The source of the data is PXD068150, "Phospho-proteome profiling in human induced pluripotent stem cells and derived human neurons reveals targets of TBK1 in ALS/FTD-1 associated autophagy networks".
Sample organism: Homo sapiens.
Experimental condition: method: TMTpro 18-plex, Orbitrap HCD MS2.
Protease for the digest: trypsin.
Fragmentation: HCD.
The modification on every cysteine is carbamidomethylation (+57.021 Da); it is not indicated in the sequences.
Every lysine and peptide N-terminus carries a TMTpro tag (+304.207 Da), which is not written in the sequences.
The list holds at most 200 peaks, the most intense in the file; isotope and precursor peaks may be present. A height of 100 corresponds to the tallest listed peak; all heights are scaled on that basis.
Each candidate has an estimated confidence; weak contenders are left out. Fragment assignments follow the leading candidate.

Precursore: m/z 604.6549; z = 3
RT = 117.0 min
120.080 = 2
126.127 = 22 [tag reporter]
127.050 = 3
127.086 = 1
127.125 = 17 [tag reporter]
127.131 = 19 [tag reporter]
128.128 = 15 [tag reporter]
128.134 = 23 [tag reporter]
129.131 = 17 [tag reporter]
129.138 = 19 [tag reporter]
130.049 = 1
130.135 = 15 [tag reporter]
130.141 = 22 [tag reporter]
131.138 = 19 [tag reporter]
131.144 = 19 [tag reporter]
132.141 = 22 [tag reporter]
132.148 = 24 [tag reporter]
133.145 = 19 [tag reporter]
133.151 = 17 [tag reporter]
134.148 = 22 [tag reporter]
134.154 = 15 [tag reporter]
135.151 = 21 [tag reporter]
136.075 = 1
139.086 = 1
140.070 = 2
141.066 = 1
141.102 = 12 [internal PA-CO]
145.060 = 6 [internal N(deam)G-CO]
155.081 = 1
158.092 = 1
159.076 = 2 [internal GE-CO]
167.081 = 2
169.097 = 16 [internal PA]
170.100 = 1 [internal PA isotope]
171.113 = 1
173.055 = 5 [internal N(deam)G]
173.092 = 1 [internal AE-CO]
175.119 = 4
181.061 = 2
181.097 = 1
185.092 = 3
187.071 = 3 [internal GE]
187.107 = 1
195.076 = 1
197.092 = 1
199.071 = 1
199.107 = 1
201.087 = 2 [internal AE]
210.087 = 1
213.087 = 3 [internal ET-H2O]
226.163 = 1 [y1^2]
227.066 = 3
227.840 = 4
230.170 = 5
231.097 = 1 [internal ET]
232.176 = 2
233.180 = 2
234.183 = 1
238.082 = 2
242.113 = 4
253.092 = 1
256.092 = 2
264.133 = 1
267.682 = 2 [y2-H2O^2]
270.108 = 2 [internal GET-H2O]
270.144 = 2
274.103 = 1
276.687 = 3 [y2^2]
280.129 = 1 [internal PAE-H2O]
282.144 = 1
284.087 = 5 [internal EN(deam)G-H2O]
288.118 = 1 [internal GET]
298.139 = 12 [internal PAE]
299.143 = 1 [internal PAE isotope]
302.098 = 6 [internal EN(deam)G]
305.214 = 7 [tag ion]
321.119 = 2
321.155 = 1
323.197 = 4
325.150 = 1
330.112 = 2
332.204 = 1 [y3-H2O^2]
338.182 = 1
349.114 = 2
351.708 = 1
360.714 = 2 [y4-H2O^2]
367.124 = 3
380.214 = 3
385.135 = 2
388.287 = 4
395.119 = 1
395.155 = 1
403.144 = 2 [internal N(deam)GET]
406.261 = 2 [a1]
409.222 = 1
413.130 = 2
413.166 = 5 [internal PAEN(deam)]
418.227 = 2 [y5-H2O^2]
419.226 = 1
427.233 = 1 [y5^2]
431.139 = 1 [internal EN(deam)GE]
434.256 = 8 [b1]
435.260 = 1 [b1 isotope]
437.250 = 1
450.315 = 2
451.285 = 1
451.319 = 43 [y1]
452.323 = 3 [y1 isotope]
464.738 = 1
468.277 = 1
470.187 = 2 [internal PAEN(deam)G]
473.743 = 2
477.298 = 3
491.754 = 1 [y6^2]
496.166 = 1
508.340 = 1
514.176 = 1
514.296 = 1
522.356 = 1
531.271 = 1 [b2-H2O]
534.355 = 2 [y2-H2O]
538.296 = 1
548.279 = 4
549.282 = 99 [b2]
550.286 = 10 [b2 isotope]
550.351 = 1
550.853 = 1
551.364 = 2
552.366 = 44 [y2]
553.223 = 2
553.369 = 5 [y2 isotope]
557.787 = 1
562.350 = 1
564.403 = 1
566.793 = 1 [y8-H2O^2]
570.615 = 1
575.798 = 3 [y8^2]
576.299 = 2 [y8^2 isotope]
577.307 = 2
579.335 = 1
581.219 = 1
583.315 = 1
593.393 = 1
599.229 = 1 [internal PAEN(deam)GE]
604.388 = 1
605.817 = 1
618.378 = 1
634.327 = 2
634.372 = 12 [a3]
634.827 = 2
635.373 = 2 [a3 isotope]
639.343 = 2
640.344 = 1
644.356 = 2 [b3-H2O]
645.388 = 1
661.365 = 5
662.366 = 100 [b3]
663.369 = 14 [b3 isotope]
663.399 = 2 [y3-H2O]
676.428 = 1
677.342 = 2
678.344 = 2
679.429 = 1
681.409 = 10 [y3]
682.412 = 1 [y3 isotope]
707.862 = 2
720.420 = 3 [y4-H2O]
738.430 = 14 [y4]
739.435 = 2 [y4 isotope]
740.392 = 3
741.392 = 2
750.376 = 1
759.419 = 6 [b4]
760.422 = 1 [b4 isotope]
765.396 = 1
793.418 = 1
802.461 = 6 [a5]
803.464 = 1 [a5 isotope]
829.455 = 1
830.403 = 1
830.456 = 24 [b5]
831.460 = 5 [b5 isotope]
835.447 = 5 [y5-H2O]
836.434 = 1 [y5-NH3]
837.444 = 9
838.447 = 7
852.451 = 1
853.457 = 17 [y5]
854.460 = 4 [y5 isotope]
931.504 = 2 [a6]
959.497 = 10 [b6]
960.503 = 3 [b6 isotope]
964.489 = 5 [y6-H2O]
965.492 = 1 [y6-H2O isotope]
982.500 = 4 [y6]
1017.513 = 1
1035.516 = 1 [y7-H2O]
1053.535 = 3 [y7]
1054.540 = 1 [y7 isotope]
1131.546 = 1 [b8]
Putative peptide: EDLPAEN(deam)GETK, 0.99
Mods: deamidation on N7 | Backbone bonds with an ion: 10 of 10 | Protein: Non-histone chromosomal protein HMG-14 (HMGN1, P05114) | Location: 72-82 | Precursor neutral mass: 1810.943 Da